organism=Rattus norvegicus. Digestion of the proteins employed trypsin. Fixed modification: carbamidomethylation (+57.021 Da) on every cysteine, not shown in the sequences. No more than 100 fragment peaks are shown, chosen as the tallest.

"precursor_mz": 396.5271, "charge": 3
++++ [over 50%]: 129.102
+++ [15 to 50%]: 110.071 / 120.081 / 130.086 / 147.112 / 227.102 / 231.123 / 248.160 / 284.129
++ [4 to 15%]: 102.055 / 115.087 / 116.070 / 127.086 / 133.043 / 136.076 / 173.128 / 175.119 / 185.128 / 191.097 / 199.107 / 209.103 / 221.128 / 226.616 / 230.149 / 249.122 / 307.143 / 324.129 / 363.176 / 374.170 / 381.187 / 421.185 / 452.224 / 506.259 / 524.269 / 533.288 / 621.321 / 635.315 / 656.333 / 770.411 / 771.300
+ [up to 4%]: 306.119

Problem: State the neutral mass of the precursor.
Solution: (m/z − 1.00728) × 3 = 1186.559 Da.

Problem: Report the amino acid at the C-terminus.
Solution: That is lysine (K).

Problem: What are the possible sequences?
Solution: DKHADPEFTK - very high

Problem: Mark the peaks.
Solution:
  147.112 y_1
  248.160 y_2
  524.269 y_4
  621.321 y_5
  381.187 b_3
  191.097 b_3++
  452.224 b_4
  226.616 b_4++
  284.129 b_5++
  129.102 y_1-H2O
  130.086 y_1-NH3
  230.149 y_2-H2O
  116.070 y_2-NH3++
  506.259 y_4-H2O
  227.102 b_2-NH3
  363.176 b_3-H2O
  209.103 int. HA
  221.128 int. FT-CO
  249.122 int. FT
  324.129 int. HAD
  374.170 int. PEF
  421.185 int. HADP
  102.055 E immonium
  110.071 H immonium
  120.081 F immonium

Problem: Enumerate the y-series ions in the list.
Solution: y1, y2, y4 and y5.

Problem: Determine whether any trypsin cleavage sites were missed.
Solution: n = 1; after K2.